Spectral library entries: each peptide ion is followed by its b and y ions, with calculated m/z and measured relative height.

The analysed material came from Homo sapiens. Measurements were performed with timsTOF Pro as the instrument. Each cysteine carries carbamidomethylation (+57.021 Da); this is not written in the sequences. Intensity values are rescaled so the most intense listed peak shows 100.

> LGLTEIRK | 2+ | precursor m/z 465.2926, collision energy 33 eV
646.388 (100.0) y5
816.494 (99.4) y7
545.341 (58.1) y4
783.472 (50.3) b7
759.472 (35.5) y6
416.298 (29.7) y3

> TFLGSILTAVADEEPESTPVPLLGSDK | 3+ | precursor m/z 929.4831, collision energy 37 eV
670.359 (100.0) y13^2
506.261 (81.5) b5
365.211 (77.5) y7^2
925.535 (74.8) y9
362.207 (73.5) b3
519.277 (70.2) y5
557.311 (69.5) y11^2
977.486 (68.2) y19^2
513.795 (57.0) y10^2
729.414 (57.0) y7
406.193 (55.0) y4
892.433 (55.0) y17^2
1113.615 (53.6) y11
619.345 (53.0) b6
1074.619 (48.4) b11
732.429 (44.4) b7
1318.689 (41.1) b13
828.483 (37.1) y8
1339.710 (33.1) y13
904.514 (32.5) b9
1213.121 (32.5) y24^2
1026.583 (31.8) y10
1003.582 (31.1) b10
1447.731 (25.8) b14
941.968 (16.6) y18^2
833.477 (13.9) b8
1468.753 (6.0) y14

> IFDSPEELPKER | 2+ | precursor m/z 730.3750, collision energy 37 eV
900.479 (100.0) y7
463.219 (95.7) b4
376.187 (87.2) b3
997.531 (81.4) y8
642.393 (74.3) y5
771.436 (72.9) y6
1199.590 (68.6) y10
1084.563 (58.6) y9
529.309 (27.1) y4
304.162 (12.9) y2

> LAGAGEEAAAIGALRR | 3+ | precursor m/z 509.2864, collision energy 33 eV
514.304 (100.0) y10^2
607.336 (96.9) y12^2
449.783 (90.7) y9^2
671.365 (83.7) y14^2
706.884 (70.6) y15^2
642.855 (65.9) y13^2
685.447 (63.6) y6
898.558 (56.6) y9
699.331 (52.7) b8
572.363 (48.8) y5
827.521 (48.1) y8
242.150 (42.6) b3
756.484 (30.2) y7
1027.601 (28.7) y10

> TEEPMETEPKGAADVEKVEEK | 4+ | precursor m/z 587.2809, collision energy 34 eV
523.772 (100.0) y9^2
405.198 (97.7) y3
700.375 (93.2) y13^2
651.849 (85.2) y12^2
860.472 (81.8) y7
879.941 (73.9) y16^2
1174.595 (50.0) y11
588.233 (47.7) b5
276.155 (40.9) y2
761.404 (27.3) y6
945.462 (25.0) y17^2
815.420 (10.2) y15^2

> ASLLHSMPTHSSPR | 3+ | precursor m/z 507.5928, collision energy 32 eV
568.767 (100.0) y10^2
292.151 (80.3) y5^2
391.201 (71.1) y7^2
609.336 (66.2) b6
625.303 (61.3) b12^2
740.376 (57.8) b7
446.236 (51.4) y4
684.342 (45.8) y6
912.436 (38.7) y8
522.303 (31.0) b5
999.468 (26.8) y9
583.295 (22.5) y5
781.395 (18.3) y7
359.204 (13.4) y3

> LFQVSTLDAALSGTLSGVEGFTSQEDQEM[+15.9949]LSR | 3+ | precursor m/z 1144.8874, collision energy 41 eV
670.293 (100.0) y11^2
1151.500 (89.0) y9
651.313 (86.4) y5
262.151 (85.6) y2
1023.441 (82.2) y8
836.860 (72.9) y14^2
1238.532 (70.4) y10
772.338 (69.5) y13^2
1046.552 (69.5) b10
1543.669 (67.8) y13
1429.672 (61.9) y27^2
975.515 (59.3) b9
676.366 (58.5) b6
576.253 (55.9) y9^2
1093.997 (55.9) y20^2
894.399 (55.1) y7
375.235 (52.5) y3
1137.513 (49.1) y21^2
1339.579 (49.1) y11
1194.055 (48.3) y22^2
575.319 (47.5) b5
1265.092 (38.1) y24^2
261.160 (28.8) b2
1159.636 (24.6) b11
789.451 (19.5) b7
1322.606 (17.8) y25^2
1246.668 (9.3) b12
619.770 (8.5) y10^2

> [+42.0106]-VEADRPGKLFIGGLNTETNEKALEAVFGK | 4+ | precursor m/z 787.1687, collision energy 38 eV
910.973 (100.0) y17^2
351.203 (82.2) y3
521.308 (55.9) y5
504.777 (55.4) b9^2
261.158 (54.0) y5^2
603.330 (51.7) y11^2
895.463 (50.7) b8
939.484 (45.1) y18^2
920.484 (43.7) b17^2
663.364 (42.7) b12^2
825.920 (39.4) y15^2
834.472 (38.5) y8
650.351 (36.6) y6
481.787 (35.7) y9^2
1069.560 (35.2) y20^2
271.129 (34.3) b2
767.368 (27.7) b7
1348.698 (26.8) b25^2
1536.790 (26.8) y14
450.271 (25.3) y4
613.294 (24.9) b5
962.567 (23.9) y9
805.438 (22.1) b15^2
1008.547 (19.7) b9
996.026 (18.8) y19^2
763.435 (16.9) y7

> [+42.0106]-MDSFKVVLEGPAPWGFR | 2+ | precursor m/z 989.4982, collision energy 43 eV
962.502 (100.0) b8
750.349 (76.9) b6
887.452 (64.8) y8
849.417 (61.5) b7
1091.544 (60.4) b9
662.341 (57.1) y5
651.281 (56.1) b5
379.209 (54.9) y3
1327.716 (45.0) y12
733.378 (41.7) y6
830.431 (39.6) y7
1016.495 (35.2) y9
1129.579 (25.3) y10

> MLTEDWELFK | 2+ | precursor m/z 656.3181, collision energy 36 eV
346.180 (100.0) b3
966.457 (80.7) y7
245.132 (78.2) b2
294.181 (68.6) y2
590.249 (62.1) b5
1067.504 (58.1) y8
776.328 (54.1) b6
536.308 (49.2) y4
722.387 (47.6) y5
837.414 (47.6) y6
407.265 (44.4) y3
1180.589 (36.3) y9

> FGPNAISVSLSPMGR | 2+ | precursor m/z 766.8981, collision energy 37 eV
747.382 (100.0) y7
846.450 (88.4) y8
416.193 (66.9) b4
786.414 (66.1) b8
547.266 (65.2) y5
487.230 (63.4) b5
460.234 (60.7) y4
933.482 (57.1) y9
1117.603 (51.8) y11
1046.566 (40.2) y10
660.350 (31.2) y6

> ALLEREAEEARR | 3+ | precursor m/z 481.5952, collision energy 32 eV
912.479 (100.0) b8
266.154 (96.6) y4^2
783.436 (73.1) b7
629.829 (67.2) y10^2
686.371 (67.2) y11^2
860.422 (66.4) y7
583.356 (62.2) b5
531.300 (61.3) y4
712.399 (41.2) b6
634.833 (8.4) b11^2

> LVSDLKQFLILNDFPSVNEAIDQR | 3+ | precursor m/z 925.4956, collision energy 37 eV
564.786 (100.0) y10^2
522.808 (89.2) b9^2
638.320 (85.8) y11^2
303.178 (84.5) y2
750.427 (64.8) b13^2
1031.512 (60.8) y9
213.160 (58.1) b2
865.939 (56.7) y15^2
1128.564 (56.7) y10
931.525 (54.1) b8
845.411 (52.7) y7
695.833 (50.7) y12^2
1281.664 (50.0) y22^2
1022.559 (48.0) b18^2
418.204 (47.3) y3
602.326 (45.3) y5
528.303 (43.9) b5
916.004 (42.6) b16^2
944.480 (41.2) y8
809.397 (39.9) y14^2
1504.703 (39.2) y13
1157.693 (37.2) b10
784.456 (35.8) b7
1275.633 (29.7) y11
531.289 (28.4) y4
579.350 (25.7) b10^2